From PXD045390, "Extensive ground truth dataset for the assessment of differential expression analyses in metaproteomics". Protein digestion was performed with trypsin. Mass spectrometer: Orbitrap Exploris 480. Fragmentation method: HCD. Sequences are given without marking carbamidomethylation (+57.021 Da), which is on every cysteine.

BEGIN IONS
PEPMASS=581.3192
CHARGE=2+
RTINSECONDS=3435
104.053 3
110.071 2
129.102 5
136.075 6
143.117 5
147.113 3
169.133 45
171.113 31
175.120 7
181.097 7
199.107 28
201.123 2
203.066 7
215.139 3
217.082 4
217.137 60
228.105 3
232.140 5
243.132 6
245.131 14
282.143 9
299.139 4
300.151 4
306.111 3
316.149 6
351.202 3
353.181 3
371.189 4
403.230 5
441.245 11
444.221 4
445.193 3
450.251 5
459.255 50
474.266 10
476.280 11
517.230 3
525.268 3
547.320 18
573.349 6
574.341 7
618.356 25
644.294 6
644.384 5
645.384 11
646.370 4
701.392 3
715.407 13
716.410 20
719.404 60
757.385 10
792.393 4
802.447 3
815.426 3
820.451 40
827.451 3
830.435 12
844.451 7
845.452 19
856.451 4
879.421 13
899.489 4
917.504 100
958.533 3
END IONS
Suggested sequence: LMPTTAATTVR
How sure: 99%
Close rivals: -
Modifications: none | Theoretical neutral mass: 1160.6223 Da | Precursor error: +1.3 ppm | Matched intensity: 61% | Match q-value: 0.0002 | Order not shown by the fragments: L1-M2, T8-V10
Annotation: 104.053 is imm. M, 171.113 is int. PT-28, 175.120 is y1, 181.097 is int. PT-18, 199.107 is int. PT, 201.123 is int. TV, 217.137 is a2, 245.131 is b2, 351.202 is y7-18^2, 371.189 is int. PTTA, 450.251 is y9-18^2, 459.255 is y9^2, 476.280 is y4, 547.320 is y5, 618.356 is y6, 701.392 is y7-18, 719.404 is y7, 802.447 is y8-18, 820.451 is y8, 899.489 is y9-18, 917.504 is y9
Probable second peptide in the scan: SDIEAAVAGGAAK (2+, m/z 580.30): 147.113 is y1, 203.066 is b2, 316.149 is b3, 403.230 is y5, 445.193 is b4, 474.266 is y6, 715.407 is y9, 844.451 is y10